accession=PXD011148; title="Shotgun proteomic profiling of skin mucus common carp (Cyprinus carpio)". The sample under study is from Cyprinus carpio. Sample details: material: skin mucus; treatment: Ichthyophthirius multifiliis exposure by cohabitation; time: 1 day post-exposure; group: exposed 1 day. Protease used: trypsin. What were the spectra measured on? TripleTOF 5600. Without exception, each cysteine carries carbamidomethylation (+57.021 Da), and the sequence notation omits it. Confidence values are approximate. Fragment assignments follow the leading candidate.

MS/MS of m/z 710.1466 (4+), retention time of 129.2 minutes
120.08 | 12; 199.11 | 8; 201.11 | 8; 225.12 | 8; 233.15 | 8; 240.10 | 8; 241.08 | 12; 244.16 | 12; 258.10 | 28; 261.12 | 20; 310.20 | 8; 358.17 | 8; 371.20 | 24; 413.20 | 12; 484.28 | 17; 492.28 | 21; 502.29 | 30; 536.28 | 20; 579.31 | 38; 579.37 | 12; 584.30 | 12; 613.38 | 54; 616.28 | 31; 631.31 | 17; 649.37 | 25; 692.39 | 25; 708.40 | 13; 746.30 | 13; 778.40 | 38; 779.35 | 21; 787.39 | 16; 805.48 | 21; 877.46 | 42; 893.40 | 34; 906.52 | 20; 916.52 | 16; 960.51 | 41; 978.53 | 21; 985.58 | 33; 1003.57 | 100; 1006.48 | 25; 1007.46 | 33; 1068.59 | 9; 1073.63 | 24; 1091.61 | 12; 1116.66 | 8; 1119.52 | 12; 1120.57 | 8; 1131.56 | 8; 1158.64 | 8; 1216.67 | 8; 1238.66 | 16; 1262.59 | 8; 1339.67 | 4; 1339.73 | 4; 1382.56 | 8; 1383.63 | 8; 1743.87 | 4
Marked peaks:
* 199.11 = internal PT
* 244.16 = y2
* 258.10 = internal QE
* 261.12 = internal LM(ox)
* 492.28 = y4
* 502.29 = y9++
* 536.28 = b5
* 579.31 = y5
* 649.37 = b6
* 692.39 = y6
* 778.40 = b7
* 805.48 = y7
* 877.46 = b8
* 906.52 = y8
* 960.51 = b9-H2O
* 978.53 = b9
* 985.58 = y9-H2O
* 1003.57 = y9
* 1091.61 = b10
* 1116.66 = y10
* 1238.66 = b11
Ranked matches:
  ADVHLLEVTLM(ox)LQELLPTILSTFPK (high, 99%)
Mods: oxidation on M11 | Elemental formula: C131H217N29O38S | Mass error: -3.1 ppm | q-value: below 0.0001 | Stretches of unproven order: A1-L5, L12-L15, T22-F23, P24-K25